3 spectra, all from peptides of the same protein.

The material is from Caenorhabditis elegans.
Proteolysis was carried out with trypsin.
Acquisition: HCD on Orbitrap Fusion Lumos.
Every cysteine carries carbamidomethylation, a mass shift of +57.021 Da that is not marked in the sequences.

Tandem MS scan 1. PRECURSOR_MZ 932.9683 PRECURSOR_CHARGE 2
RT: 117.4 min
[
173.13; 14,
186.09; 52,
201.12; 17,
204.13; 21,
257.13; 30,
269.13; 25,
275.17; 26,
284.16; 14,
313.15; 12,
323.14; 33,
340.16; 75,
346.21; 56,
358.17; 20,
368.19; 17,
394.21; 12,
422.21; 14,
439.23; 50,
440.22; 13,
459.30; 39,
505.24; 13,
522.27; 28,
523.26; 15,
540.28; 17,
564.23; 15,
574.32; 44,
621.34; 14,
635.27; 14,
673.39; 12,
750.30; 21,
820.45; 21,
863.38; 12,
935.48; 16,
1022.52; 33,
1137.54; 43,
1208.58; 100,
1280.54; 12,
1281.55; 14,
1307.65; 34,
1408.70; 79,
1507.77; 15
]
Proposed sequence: ANATVTVADSDFVDIAAGK
Chance of being right: 99%
Ion assignments: 173.13 = int. TV-CO | 186.09 = b2 | 201.12 = int. TV | 204.13 = y2 | 257.13 = b3 | 275.17 = y3 | 340.16 = b4-H2O | 346.21 = y4 | 358.17 = b4 | 439.23 = b5-H2O | 459.30 = y5 | 540.28 = b6-H2O | 574.32 = y6 | 673.39 = y7 | 820.45 = y8 | 935.48 = y9 | 1022.52 = y10 | 1137.54 = y11 | 1208.58 = y12 | 1307.65 = y13 | 1408.70 = y14 | 1507.77 = y15

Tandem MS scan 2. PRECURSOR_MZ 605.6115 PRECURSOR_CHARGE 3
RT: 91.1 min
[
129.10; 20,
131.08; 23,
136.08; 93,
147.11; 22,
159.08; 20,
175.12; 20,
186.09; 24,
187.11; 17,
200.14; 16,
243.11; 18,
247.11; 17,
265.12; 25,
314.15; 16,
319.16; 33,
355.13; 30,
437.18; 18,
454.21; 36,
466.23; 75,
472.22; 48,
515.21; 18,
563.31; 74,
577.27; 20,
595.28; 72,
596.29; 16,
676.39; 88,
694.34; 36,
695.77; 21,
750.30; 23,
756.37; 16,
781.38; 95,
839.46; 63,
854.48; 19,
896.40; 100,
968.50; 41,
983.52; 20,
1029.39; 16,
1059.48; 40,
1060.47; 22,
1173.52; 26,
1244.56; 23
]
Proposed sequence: SAGGQAVANYDSVEFGDK
Chance of being right: 99%
Ion assignments: 129.10 = y1-H2O | 131.08 = a2 | 136.08 = imm(Y) | 147.11 = y1 | 159.08 = b2 | 186.09 = int. GQ | 187.11 = int. SV | 243.11 = int. GGQ | 314.15 = int. AGGQ | 319.16 = y3 | 454.21 = b6-H2O | 466.23 = y4 | 472.22 = b6 | 577.27 = y5-H2O | 595.28 = y5 | 694.34 = y6 | 756.37 = b9 | 781.38 = y7 | 896.40 = y8 | 1059.48 = y9 | 1173.52 = y10 | 1244.56 = y11
Likely co-fragmented peptide: ENEYLSELSK/2 at m/z 606.29, with 563.31 = y5 | 676.39 = y6 | 839.46 = y7 | 968.50 = y8

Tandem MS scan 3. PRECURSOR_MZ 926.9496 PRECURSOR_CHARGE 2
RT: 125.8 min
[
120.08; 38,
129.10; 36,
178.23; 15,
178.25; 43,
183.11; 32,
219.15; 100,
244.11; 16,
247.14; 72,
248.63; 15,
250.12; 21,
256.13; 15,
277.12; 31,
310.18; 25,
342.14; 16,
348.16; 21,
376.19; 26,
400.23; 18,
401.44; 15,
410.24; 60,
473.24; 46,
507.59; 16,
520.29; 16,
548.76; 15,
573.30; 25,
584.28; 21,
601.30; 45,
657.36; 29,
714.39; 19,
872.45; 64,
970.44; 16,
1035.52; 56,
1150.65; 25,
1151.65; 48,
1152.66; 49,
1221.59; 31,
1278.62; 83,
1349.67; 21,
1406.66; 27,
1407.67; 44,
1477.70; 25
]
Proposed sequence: VFEAGAGWYGTIQYYK
Chance of being right: 99%
Ion assignments: 120.08 = imm(F) | 129.10 = y1-H2O | 219.15 = a2 | 244.11 = int. GW | 247.14 = b2 | 277.12 = int. FE | 310.18 = y2 | 348.16 = int. FEA | 376.19 = b3 | 473.24 = y3 | 584.28 = y4-NH3 | 601.30 = y4 | 714.39 = y5 | 872.45 = y7 | 1035.52 = y8 | 1221.59 = y9 | 1278.62 = y10 | 1349.67 = y11 | 1406.66 = y12 | 1407.67 = y12 isotope | 1477.70 = y13

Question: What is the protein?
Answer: SCP2 domain-containing protein (dhs-28, Q21481).

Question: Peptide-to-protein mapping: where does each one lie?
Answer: SAGGQAVANYDSVEFGDK (62-79), VFEAGAGWYGTIQYYK (234-249), ANATVTVADSDFVDIAAGK (382-400).

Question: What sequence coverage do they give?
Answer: 53 of the 436 residues, or 12%.